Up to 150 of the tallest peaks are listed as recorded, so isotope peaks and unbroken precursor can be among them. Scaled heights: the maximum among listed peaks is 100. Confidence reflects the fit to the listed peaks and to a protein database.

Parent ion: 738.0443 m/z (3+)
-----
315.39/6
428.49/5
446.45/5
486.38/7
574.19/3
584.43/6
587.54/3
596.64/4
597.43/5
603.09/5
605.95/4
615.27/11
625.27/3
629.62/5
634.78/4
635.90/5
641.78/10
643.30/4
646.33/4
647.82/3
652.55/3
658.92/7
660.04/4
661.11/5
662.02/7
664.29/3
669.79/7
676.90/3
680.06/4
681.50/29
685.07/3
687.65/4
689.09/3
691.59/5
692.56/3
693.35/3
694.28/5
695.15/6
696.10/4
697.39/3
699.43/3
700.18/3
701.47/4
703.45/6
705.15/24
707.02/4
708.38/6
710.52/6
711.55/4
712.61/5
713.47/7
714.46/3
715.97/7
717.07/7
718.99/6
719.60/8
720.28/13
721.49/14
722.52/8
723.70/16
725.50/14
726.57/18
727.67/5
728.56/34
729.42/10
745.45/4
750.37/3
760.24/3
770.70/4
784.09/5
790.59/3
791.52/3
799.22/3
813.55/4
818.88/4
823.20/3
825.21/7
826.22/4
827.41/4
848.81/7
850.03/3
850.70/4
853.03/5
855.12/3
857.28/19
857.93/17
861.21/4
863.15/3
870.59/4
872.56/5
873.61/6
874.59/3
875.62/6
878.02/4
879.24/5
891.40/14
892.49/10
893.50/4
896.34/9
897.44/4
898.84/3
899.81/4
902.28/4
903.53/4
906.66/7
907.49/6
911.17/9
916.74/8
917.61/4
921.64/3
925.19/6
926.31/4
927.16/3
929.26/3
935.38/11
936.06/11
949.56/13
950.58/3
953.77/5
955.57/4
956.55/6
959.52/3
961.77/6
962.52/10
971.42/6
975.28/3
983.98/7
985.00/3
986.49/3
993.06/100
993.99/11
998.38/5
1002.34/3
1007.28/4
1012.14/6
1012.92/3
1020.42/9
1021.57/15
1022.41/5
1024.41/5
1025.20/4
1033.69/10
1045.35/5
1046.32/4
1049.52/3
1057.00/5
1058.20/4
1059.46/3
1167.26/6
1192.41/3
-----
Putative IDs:
#1 VKDGVFVEQWQAEMHLPAK (99%)
Mods: none
Explained intensity: 25%
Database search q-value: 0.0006
From protein: Fumarylacetoacetase (BEMITA_LOCUS13909, A0A9P0AJ71)
Order not fixed by the main ion series: G4-F6, E8-Q11, A12-L16, P17-A18
Peaks accounted for: 993.06 y17++, 728.56 b7-NH3, 705.15 y18+++, 857.28 y14++ or b8-NH3, 725.50 y12-H2O++, 949.56 b16++, 935.38 y16++, 1033.69 b18++, 729.42 b7-NH3 13C, 896.34 y8, 897.44 y8 13C, 745.45 b7, 646.33 b6

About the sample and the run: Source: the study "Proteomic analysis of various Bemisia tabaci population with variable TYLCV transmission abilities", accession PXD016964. In terms of species, the sample is from Bemisia tabaci. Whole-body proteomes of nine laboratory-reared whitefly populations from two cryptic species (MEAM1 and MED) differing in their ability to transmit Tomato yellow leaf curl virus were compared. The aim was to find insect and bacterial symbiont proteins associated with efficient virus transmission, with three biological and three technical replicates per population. Cleaved with trypsin. The spectra were recorded on LTQ Orbitrap Velos. Low-resolution MS/MS; allow 0.5 m/z on fragment masses.